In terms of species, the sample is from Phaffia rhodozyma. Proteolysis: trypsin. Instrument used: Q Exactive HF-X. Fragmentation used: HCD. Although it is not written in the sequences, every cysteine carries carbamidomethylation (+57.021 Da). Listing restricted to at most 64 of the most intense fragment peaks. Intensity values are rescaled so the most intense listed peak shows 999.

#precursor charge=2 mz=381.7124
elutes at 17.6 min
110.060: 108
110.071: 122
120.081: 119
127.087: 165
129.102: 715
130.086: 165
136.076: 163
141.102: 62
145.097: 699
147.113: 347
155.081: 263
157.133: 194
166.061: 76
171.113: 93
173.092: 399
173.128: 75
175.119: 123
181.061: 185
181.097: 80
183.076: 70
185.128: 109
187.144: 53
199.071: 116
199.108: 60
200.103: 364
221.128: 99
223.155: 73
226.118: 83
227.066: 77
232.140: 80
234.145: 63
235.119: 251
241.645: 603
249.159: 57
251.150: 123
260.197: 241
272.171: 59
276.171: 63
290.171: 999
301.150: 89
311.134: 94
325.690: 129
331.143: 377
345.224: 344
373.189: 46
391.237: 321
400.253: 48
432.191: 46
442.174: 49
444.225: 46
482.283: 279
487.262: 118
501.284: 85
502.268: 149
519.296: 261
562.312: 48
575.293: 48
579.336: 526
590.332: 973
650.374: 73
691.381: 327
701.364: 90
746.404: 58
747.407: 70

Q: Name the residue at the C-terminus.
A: K = lysine.

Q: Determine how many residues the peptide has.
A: Number of residues: 7.

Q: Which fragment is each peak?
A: y5 (590.332); y1-H2O (129.102); a2 (145.097); b2 (173.092); internal AQM (331.143); y1 (147.113); y6 (691.381); y3 (391.237); b2-H2O (155.081); y4 (519.296); y2 (260.197); y1-NH3 (130.086); y4-NH3 (502.268); internal TAQ (301.150); y4-H2O (501.284); b3-H2O (226.118); internal AQML (444.225); internal QML (373.189); internal TAQM (432.191)

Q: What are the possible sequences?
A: ATAQMLK
Chance of being right: 0.99

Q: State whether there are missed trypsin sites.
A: None.

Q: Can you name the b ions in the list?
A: b2.

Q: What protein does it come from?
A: 60s ribosomal protein l7 (A0A0F7SQN3), residues 129 to 135 (shared; other genes: 1).